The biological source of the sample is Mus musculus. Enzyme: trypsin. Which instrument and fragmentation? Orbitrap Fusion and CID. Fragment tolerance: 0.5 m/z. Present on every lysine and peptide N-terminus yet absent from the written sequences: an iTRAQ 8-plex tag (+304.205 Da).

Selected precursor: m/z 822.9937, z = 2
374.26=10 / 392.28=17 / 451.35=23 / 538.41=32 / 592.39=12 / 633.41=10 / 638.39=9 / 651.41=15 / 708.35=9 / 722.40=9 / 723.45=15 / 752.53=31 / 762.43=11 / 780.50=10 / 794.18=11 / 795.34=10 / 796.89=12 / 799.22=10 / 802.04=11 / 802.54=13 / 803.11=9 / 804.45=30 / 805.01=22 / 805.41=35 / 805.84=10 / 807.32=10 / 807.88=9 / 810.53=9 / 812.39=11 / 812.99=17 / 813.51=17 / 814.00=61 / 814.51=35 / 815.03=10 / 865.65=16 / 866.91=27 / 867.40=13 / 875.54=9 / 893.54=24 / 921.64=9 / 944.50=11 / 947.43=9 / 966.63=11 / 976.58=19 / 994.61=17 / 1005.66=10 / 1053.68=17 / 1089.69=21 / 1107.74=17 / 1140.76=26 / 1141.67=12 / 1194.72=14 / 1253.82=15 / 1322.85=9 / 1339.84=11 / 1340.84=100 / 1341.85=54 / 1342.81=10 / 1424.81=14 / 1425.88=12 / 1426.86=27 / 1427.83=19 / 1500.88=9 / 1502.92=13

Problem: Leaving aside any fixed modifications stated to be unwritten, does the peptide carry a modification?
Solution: No, there is none to report.

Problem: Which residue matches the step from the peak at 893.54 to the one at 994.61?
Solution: The two peaks differ by 101.07; this matches threonine (T), residue mass 101.05.

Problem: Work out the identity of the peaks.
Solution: b1 = 392.28 | y1 = 451.35 | y2 = 538.41 | b3 = 592.39 | y3 or a4 = 651.41 | y4 = 752.53 | b5-H2O = 762.43 | b5 = 780.50 | prec-H2O²⁺ = 814.00 | y5 = 865.65 | b6-H2O = 875.54 | b6 = 893.54 | y6 = 966.63 | b7-H2O = 976.58 | b7 = 994.61 | y7 = 1053.68 | b8-H2O = 1089.69 | b8 = 1107.74 | y8 = 1140.76 | y8 iso1 = 1141.67 | b9 = 1194.72 | y9 = 1253.82

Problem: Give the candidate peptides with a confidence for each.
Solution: SLSSTLTLSK
Match confidence: 99%

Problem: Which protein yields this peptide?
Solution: Anti-lox-1 15C4 light chain (A0A097PUG4), residues 198 to 207 (other genes whose proteins hold it: 1).

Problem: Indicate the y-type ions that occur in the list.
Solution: y1, y2, y4, y5, y6, y7, y8 and y9.

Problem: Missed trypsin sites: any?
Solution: It has none.

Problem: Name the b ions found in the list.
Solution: b1, b3, b5, b6, b7, b8 and b9.